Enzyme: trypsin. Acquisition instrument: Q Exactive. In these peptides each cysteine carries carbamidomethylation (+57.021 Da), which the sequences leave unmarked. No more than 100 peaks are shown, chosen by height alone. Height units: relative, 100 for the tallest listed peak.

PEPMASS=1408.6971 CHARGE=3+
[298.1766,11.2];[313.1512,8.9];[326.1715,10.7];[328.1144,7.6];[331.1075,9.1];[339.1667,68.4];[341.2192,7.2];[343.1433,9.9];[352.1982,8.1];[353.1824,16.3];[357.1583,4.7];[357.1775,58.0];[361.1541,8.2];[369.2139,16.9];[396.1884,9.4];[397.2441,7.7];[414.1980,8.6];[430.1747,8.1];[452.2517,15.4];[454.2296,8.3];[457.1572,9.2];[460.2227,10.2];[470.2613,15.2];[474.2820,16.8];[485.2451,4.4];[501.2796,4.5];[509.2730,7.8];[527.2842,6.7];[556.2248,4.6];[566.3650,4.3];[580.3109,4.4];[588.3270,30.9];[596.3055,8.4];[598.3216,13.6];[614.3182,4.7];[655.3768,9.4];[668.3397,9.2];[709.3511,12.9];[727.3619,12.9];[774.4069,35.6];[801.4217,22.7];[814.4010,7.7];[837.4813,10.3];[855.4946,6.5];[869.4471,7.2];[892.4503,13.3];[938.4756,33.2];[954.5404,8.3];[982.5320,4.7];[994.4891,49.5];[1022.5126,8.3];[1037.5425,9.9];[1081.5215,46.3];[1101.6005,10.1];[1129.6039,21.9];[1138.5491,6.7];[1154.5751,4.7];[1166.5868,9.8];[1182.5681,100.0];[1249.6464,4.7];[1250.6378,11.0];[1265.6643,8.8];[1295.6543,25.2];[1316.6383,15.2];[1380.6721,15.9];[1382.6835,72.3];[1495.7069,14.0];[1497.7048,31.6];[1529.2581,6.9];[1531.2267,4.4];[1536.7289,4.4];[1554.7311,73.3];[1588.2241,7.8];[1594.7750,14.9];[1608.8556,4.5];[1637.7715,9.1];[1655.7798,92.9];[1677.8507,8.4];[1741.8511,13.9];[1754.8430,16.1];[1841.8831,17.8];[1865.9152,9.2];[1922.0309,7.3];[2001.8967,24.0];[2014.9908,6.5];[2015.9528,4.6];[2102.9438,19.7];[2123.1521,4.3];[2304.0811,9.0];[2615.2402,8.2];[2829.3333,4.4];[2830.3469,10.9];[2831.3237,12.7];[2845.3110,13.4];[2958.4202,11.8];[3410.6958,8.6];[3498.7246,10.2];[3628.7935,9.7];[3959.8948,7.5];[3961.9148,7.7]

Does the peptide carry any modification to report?
No modifications to list.

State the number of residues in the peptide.
38 amino acid residues.

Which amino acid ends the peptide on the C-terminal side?
Arginine, i.e. R.

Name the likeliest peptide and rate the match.
#1 EVQLQESGPSLVKPSQTLSLTCSVTGDSITSGYWNWIR (prob. 99%)

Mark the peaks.
474.2820 -> y3, 588.3270 -> y4, 774.4069 -> y5, 994.4891 -> y7, 1081.5215 -> y8, 1182.5681 -> y9, 1295.6543 -> y10, 1382.6835 -> y11, 1497.7048 -> y12, 1554.7311 -> y13, 1655.7798 -> y14, 1754.8430 -> y15, 1841.8831 -> y16, 2001.8967 -> y17, 2102.9438 -> y18, 2829.3333 -> y25, 3410.6958 -> y31, 357.1775 -> b3, 470.2613 -> b4, 598.3216 -> b5, 727.3619 -> b6, 814.4010 -> b7, 1922.0309 -> b18, 1536.7289 -> y13-H2O, 1637.7715 -> y14-H2O, 339.1667 -> b3-H2O, 452.2517 -> b4-H2O, 580.3109 -> b5-H2O, 709.3511 -> b6-H2O, 1249.6464 -> b12-H2O, 1250.6378 -> b12-NH3, 298.1766 -> int(PSL), 313.1512 -> int(PSQ), 341.2192 -> int(VQL), 397.2441 -> int(PSLV), 414.1980 -> int(PSQT), 527.2842 -> int(PSQTL), 614.3182 -> int(PSQTLS), 2830.3469 -> y25 iso1

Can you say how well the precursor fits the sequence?
Error in ppm: -3.6 (calculated m/z 1408.7021).

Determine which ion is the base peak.
m/z 1182.5681 is assigned as y9, that is, the last 9 residues (TSGYWNWIR), charge 1+.